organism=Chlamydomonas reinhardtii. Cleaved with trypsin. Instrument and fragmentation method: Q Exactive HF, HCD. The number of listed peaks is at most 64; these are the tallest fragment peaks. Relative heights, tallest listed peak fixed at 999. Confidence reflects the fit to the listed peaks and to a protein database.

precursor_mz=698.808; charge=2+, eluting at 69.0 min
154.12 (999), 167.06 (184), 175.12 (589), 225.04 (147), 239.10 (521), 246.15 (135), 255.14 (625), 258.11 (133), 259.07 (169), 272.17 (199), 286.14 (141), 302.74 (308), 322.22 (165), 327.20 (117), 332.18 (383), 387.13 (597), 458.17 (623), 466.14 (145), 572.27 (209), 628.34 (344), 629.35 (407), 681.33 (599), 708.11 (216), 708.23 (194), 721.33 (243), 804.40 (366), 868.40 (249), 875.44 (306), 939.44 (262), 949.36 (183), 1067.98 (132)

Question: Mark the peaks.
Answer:
m/z 175.12: y1 +R
m/z 246.15: y2 +A
m/z 721.33: y6
m/z 868.40: y7 +F
m/z 939.44: y8 +A
m/z 259.07: b2 +[Gln->pyro-Glu]-QM[Oxidation]
m/z 387.13: b3 +Q
m/z 458.17: b4 +A
m/z 804.40: y7-CH4SO
m/z 875.44: y8-CH4SO

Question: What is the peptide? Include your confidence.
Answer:
#1 [Gln->pyro-Glu]-QM[Oxidation]QAAFQEAM[Oxidation]AR | confident

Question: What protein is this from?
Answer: Uncharacterized protein (CHLRE_14g610900v5, A0A2K3CXB6), residues 153 to 164.

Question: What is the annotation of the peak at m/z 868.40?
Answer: The peak at m/z 868.40 belongs to y7, i.e. the last 7 residues (FQEAMAR), charge 1+.

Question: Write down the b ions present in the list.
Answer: b2, b3 and b4.

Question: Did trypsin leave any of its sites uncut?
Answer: Zero.